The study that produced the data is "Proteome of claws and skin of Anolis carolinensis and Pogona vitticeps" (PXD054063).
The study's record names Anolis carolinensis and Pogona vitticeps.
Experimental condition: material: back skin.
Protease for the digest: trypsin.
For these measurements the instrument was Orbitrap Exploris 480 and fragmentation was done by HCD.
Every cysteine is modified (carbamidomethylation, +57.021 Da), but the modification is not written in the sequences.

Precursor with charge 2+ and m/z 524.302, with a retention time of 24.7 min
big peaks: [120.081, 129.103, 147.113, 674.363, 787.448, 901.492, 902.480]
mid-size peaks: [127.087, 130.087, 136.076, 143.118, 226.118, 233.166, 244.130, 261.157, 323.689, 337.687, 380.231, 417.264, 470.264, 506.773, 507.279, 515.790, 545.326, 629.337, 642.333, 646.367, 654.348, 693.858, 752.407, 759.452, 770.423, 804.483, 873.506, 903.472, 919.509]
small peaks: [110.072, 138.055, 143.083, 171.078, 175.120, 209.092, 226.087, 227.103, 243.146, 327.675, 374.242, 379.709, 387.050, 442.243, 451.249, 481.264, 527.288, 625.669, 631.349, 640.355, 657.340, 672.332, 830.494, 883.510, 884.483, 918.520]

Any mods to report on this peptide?
No modifications to list.

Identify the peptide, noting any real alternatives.
FIRQELNK
How sure: 98%

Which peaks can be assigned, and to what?
147.113: y1+
374.242: y3+
631.349: y5+
261.157: b2+
417.264: b3+
545.326: b4+
674.363: b5+
337.687: b5++
787.448: b6+
901.492: b7+
451.249: b7++
129.103: y1-H2O+
130.087: y1-NH3+
244.130: y2-NH3+
883.510: y7-NH3+
243.146: b2-H2O+
657.340: b5-NH3+
770.423: b6-NH3+
442.243: b7-H2O++
233.166: a2+
646.367: a5+
759.452: a6+
515.790: precursor-NH3++
120.081: F immonium